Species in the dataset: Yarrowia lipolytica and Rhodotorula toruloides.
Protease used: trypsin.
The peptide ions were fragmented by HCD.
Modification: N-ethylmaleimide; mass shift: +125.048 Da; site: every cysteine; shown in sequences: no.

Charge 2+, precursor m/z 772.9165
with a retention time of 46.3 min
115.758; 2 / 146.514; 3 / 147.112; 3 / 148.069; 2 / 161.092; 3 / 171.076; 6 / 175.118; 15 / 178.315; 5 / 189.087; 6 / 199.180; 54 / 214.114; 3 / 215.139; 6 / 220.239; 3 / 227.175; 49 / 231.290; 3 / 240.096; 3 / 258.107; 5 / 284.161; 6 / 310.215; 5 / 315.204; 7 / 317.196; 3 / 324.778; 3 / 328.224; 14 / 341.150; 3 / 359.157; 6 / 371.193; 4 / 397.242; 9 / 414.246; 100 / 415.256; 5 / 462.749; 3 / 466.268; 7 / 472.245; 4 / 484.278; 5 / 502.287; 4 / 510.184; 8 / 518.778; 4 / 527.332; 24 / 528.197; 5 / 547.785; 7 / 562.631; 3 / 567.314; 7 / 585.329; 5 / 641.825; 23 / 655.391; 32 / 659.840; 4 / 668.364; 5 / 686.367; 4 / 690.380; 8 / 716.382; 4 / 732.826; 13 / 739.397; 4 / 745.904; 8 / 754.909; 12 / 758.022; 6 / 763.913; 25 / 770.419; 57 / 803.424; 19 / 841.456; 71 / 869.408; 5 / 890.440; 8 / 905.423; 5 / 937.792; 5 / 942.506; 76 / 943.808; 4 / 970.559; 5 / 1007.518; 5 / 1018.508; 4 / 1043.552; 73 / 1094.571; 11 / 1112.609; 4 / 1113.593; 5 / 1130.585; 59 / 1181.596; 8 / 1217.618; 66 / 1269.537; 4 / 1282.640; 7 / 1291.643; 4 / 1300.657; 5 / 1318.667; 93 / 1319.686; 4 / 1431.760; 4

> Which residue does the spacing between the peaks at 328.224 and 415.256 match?
The residue matching the gap of 87.032 is serine (S), residue mass 87.032.

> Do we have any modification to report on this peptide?
The answer is no.

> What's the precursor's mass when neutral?
The value is 1543.818 Da, the product of (m/z − 1.00728) and 2.

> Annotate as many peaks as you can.
175.118 y1, 317.196 y3, 414.246 y4, 527.332 y5, 655.391 y6, 770.419 y7, 841.456 y8, 942.506 y9, 1043.552 y10, 1130.585 y11, 1217.618 y12, 1318.667 y13, 659.840 y13 2+, 1431.760 y14, 716.382 y14 2+, 227.175 b2, 328.224 b3, 415.256 b4, 502.287 b5, 890.440 b9, 1018.508 b10, 462.749 y9-H2O 2+, 1300.657 y13-H2O, 310.215 b3-H2O, 397.242 b4-H2O, 484.278 b5-H2O, 585.329 b6-H2O, 686.367 b7-H2O, 1113.593 b11-H2O, 199.180 a2, 763.913 p-H2O 2+, 161.092 int. TS-CO, 171.076 int. TS-H2O, 189.087 int. TS, 215.139 int. LT

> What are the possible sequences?
1) LLTSSTTADQLPAAR - almost certain, 99%

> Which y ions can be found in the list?
y1, y3, y4, y5, y6, y7, y8, y9, y10, y11, y12, y13 and y14.

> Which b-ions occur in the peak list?
b2, b3, b4, b5, b9 and b10.

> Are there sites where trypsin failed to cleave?
No.